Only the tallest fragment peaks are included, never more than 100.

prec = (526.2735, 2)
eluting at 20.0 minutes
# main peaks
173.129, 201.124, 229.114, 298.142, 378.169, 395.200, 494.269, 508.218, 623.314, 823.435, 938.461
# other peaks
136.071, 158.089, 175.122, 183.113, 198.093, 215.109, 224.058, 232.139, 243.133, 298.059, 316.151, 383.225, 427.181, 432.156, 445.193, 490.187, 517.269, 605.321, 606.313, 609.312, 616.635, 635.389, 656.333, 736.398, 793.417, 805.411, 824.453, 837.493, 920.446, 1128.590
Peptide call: IDSLEVYGR (prob. 0.99)
Modifications: none | Elemental formula: C46H74N12O16 | Calculated monoisotopic mass: 1050.5346 Da | Mass error: -2.0 ppm | Explained intensity: 68% | Residues whose order the peaks leave open: G8-R9
Ions assigned: 158.089 y1-NH3; 201.124 a2; 229.114 b2; 232.139 y2; 243.133 internal-LE; 298.142 b3-H2O; 316.151 b3; 395.200 y3; 445.193 internal-DSLE; 494.269 y4; 517.269 precursor-H2O^2+; 623.314 y5; 736.398 y6; 805.411 y7-H2O; 823.435 y7; 920.446 y8-H2O; 938.461 y8

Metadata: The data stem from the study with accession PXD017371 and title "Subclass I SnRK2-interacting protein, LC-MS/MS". Species sampled: Arabidopsis thaliana. The proteins underwent trypsin digestion. The instrument in this experiment was TripleTOF 5600.